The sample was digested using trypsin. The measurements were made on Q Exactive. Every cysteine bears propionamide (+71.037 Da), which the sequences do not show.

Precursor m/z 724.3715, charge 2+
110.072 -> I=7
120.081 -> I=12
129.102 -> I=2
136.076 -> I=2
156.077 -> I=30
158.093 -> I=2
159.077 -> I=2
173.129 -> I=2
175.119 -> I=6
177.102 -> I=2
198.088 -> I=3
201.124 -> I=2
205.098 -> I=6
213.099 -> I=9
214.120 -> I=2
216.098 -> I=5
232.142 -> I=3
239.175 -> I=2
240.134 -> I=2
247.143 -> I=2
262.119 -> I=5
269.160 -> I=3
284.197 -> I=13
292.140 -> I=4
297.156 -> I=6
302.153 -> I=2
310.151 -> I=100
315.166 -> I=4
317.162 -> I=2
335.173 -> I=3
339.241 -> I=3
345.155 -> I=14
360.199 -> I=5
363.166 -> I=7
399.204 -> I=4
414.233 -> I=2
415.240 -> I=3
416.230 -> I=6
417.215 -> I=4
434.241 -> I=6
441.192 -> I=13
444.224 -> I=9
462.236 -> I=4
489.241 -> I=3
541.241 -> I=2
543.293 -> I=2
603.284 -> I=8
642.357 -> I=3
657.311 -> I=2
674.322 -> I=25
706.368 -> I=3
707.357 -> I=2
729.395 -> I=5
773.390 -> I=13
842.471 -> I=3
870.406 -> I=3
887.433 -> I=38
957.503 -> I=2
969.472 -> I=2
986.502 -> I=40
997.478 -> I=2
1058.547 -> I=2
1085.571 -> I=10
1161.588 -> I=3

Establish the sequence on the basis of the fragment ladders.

A neutral mass of 1446.728 Da follows from the precursor at m/z 724.3715 with charge 2+.

From a start of water plus a proton (19.018), the y ions read from the C-terminal end:
y1 175.119: +156.101 = R
y2 232.142: +57.023 = G
y3 360.199: +128.057 = Q
y4 489.241: +129.042 = E
y5 603.284: +114.043 = N
y6 674.322: +71.038 = A
y7 773.390: +99.068 = V
y8 887.433: +114.043 = N
y9 986.502: +99.069 = V
y10 1085.571: +99.069 = V
Difference between MH+ and the last y ion: 362.16 = residues left unassigned

The b-ion series, read from the N-terminus, with a start of 1.007 (one proton):
b2 205.098: +204.091 = perhaps F + G (order unknown)
b3 262.119: +57.021 = G
b4 363.166: +101.047 = T
b5 462.236: +99.070 = V

Partial sequence: [gap 204.091]GTVVNVANEQGR.

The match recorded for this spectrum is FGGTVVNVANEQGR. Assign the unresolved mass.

FG accounts for the 204.091 gap (calc. 204.090).
Calculated mass 1446.722 Da; observed 1446.728 Da.

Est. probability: 99%
Fragment ions:
Imm-F	120.081
y(1)-NH3	158.093
GT internal	159.077
TV-CO internal	173.129
y(1)	175.119
a(2)	177.102
TV internal	201.124
b(2)	205.098
VN internal	214.120
y(2)	232.142
b(3)	262.119
GGTV internal	315.166
a(4)	335.173
b(4)-H2O	345.155
y(3)	360.199
b(4)	363.166
TVVN internal	414.233
a(5)	434.241
y(8)++	444.224
b(5)	462.236
y(4)	489.241
y(10)++	543.293
y(5)	603.284
y(6)	674.322
y(7)	773.390
y(8)-NH3	870.406
y(8)	887.433
y(9)-NH3	969.472
y(9)	986.502
y(10)	1085.571
Probably mixed in: GSASSTDLSPDAIAR (2+, m/z 724.35): b(3) 216.098, y(6) 642.357, y(7) 729.395, y(8) 842.471, y(9) 957.503, y(10) 1058.547